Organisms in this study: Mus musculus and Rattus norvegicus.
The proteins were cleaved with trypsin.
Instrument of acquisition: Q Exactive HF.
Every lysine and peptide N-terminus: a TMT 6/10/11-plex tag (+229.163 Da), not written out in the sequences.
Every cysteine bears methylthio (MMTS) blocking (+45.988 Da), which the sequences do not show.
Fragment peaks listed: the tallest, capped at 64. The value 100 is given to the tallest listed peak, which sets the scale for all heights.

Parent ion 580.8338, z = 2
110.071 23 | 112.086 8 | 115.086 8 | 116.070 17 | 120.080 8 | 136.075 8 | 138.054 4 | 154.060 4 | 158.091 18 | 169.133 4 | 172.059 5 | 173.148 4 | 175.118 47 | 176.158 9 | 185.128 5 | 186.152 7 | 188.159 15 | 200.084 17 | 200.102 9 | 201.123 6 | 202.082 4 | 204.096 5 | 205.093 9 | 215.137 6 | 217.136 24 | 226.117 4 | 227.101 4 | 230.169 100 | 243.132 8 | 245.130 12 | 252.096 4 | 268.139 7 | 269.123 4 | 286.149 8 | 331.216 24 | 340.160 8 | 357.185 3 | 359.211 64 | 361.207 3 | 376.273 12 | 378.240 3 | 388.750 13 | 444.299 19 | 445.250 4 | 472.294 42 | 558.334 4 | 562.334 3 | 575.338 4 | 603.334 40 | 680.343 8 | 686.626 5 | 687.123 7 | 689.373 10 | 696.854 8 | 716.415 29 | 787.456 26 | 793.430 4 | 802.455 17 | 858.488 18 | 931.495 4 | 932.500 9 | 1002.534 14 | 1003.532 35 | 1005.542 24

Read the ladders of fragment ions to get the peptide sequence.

Given a precursor m/z of 580.8338 and a charge of 2+, the neutral mass equals 1159.653 Da.

y series, C-terminal residue first, counted from water plus a proton (19.018):
y1 175.118: +156.100 = R
y ion 445.250: +270.132 = possibly N + R
y ion 558.334: +113.084 = L/I
y ion 689.373: +131.039 = M
y ion 802.455: +113.082 = L/I
Spacing between the final y ion and MH+: 358.21 = E with the terminal +229.16

Beginning at a proton (1.007), read the b ions from the N-terminus:
b1 359.211: +358.204 = E with the terminal +229.16
b2 472.294: +113.083 = L/I
b3 603.334: +131.040 = M
b4 716.415: +113.081 = L/I
b5 787.456: +71.041 = A
b6 858.488: +71.032 = A
Beyond the last b ion, up to the whole peptide (MH+, less water): 284.16 = possibly Q + R

From b 858.488, y 175.118 and the neutral mass: 128.06 = Q

Match: EIMIAAQR, calculated mass 1159.659 Da. Telling L from I takes more than these masses.

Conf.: 0.99
What each peak is:
175.118 y1
445.250 y4
558.334 y5
689.373 y6
802.455 y7
359.211 b1
472.294 b2
603.334 b3
716.415 b4
787.456 b5
858.488 b6
158.091 y1-NH3
286.149 y2-NH3
357.185 y3-NH3
331.216 a1
444.299 a2
575.338 a3
185.128 int. IA
200.102 int. AQ
217.136 int. IM-CO
245.130 int. IM
112.086 imm. R-NH3
230.169 whole tag